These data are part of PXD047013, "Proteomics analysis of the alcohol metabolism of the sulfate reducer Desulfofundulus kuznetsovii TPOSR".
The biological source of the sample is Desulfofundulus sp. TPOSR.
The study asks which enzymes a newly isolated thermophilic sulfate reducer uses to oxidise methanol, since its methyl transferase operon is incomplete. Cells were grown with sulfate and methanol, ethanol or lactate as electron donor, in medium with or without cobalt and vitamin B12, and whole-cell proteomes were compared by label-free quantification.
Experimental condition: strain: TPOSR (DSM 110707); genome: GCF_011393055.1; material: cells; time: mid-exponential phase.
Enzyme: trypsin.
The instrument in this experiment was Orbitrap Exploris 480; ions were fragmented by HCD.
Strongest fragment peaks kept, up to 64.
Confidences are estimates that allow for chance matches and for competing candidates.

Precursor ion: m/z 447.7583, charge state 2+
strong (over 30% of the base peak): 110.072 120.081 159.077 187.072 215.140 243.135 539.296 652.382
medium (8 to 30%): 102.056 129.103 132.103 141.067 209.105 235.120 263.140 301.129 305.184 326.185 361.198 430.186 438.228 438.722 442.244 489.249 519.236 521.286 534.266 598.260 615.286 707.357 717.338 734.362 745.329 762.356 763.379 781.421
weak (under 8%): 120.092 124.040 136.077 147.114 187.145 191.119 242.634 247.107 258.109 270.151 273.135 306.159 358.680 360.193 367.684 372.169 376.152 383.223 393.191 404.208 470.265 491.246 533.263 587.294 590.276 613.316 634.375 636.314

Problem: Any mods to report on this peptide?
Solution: No.

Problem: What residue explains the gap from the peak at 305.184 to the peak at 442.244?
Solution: It works out to 137.060, which fits histidine (H) (residue mass 137.059).

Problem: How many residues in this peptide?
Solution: Length: 8 residues.

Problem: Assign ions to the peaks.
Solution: 102.056 is E immonium, 110.072 is H immonium, 129.103 is y1-H2O, 147.114 is y1, 215.140 is a2, 243.135 is b2, 270.151 is y5++, 305.184 is y3, 306.159 is internal PHA, 393.191 is internal PHAS, 442.244 is y4, 521.286 is y5-H2O, 539.296 is y5, 634.375 is y6-H2O, 652.382 is y6, 781.421 is y7

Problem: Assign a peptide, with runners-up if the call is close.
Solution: LEIPHASK - 99%